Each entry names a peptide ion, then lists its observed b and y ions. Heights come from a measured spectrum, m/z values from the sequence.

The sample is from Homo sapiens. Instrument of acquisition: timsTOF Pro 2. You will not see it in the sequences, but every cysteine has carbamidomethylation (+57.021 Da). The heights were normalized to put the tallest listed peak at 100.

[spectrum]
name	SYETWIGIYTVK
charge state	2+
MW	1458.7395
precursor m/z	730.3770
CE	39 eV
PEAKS
246.181=38 = y2
251.103=53 = b2
347.229=22 = y3
380.145=71 = b3
481.193=21 = b4
510.292=62 = y4
623.376=40 = y5
667.272=32 = b5
680.398=85 = y6
780.356=20 = b6
793.482=100 = y7
837.378=19 = b7
950.462=8 = b8
979.561=82 = y8
1080.609=43 = y9
1113.525=15 = b9
1209.651=24 = y10
1214.573=14 = b10
1313.641=16 = b11
1372.715=21 = y11

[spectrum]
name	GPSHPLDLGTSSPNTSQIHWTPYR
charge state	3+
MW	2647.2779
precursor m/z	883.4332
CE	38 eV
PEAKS
379.172=79 = b4
435.235=60 = y3
536.283=66 = y4
722.362=48 = y5
750.373=100 = y12^2
859.421=22 = y6
975.489=53 = b10

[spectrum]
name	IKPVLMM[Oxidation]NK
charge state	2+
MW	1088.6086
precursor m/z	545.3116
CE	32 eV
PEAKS
242.186=38 = b2
408.191=13 = y3
539.232=22 = y4
652.316=51 = y5
751.384=29 = y6
829.467=10 = b7
848.437=100 = y7
976.532=6 = y8

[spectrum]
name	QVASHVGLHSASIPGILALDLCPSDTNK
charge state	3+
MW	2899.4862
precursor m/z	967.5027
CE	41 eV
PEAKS
228.134=56 = b2
362.203=32 = y3
465.251=26 = b9^2
477.230=26 = y4
544.286=39 = b11^2
564.262=23 = y5
587.802=53 = b12^2
622.331=36 = b6
644.344=100 = b13^2
661.315=49 = y6
673.835=21 = y12^2
692.870=41 = b14^2
721.381=28 = b15^2
777.923=46 = b16^2
792.436=26 = b8
807.414=71 = y15^2
821.346=54 = y7
834.465=46 = b17^2
863.956=40 = y16^2
869.984=38 = b18^2
907.472=26 = y17^2
926.526=55 = b19^2
934.430=31 = y8
984.039=48 = b20^2
1040.581=53 = b21^2
1049.457=30 = y9
1120.596=48 = b22^2
1140.089=4 = y22^2
1162.541=37 = y10
1174.596=8 = b12
1189.623=49 = y23^2
1233.578=57 = y11
1270.152=34 = b25^2
1287.680=21 = b13
1320.676=34 = b26^2
1337.187=40 = y26^2
1346.662=24 = y12
1441.755=4 = b15
1613.820=4 = y15

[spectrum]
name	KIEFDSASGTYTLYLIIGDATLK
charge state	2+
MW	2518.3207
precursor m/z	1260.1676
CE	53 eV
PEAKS
518.297=24 = b4
547.309=68 = y5
604.330=81 = y6
633.324=67 = b5
717.414=89 = y7
791.393=78 = b7
830.498=100 = y8
878.425=86 = b8
935.447=55 = b9
1036.495=75 = b10
1300.606=45 = b12
1641.910=46 = y15

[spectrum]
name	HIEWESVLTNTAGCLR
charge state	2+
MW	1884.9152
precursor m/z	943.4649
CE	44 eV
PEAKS
251.150=7 = b2
380.193=54 = b3
505.255=45 = y4
566.272=60 = b4
576.292=51 = y5
695.315=100 = b5
782.347=16 = b6
791.383=74 = y7
881.415=45 = b7
892.431=51 = y8
994.499=39 = b8
1005.515=32 = y9
1095.547=27 = b9
1104.583=25 = y10
1191.615=67 = y11
1320.658=35 = y12
1506.737=83 = y13
1635.780=54 = y14

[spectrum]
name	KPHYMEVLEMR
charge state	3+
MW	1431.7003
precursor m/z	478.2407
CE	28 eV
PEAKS
306.159=44 = y2
363.214=47 = b3
393.684=71 = b6^2
435.202=47 = y3
443.218=40 = b7^2
526.277=27 = b4
548.286=100 = y4
647.354=82 = y5
657.318=27 = b5
776.397=27 = y6
786.360=21 = b6
885.429=24 = b7
907.438=40 = y7
1070.501=43 = y8

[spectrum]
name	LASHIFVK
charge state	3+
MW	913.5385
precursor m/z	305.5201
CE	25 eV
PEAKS
322.200=7 = y5^2
365.716=81 = y6^2
393.250=100 = y3
401.235=46 = y7^2
409.219=54 = b4
506.334=35 = y4
643.393=57 = y5
730.425=66 = y6
801.462=7 = y7

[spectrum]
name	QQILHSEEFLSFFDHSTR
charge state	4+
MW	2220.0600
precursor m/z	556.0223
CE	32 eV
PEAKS
308.146=21 = y5^2
363.199=29 = y3
370.208=11 = b3
381.680=27 = y6^2
455.214=55 = y7^2
483.238=33 = b8^2
498.730=29 = y8^2
500.258=42 = y4
555.272=48 = y9^2
615.284=91 = y5
628.807=29 = y10^2
693.328=39 = y11^2
707.383=22 = b6
762.353=100 = y6
801.365=3 = y13^2
836.426=22 = b7
909.421=25 = y7
926.437=17 = y15^2
965.469=6 = b8
996.453=69 = y8
1109.537=24 = y9
1112.537=21 = b9
1256.606=21 = y10

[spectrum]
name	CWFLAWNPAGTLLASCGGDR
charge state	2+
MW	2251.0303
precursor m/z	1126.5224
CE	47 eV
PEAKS
347.117=47 = b2
404.189=22 = y4
494.186=33 = b3
564.219=56 = y5
607.270=44 = b4
651.252=49 = y6
678.307=57 = b5
722.289=100 = y7
835.373=37 = y8
864.386=28 = b6
948.457=22 = y9
978.429=31 = b7
1049.504=24 = y10
1106.526=41 = y11
1274.616=31 = y13
1388.659=29 = y14
1530.756=51 = b13
1574.738=23 = y15
1645.775=22 = y16
1688.825=23 = b15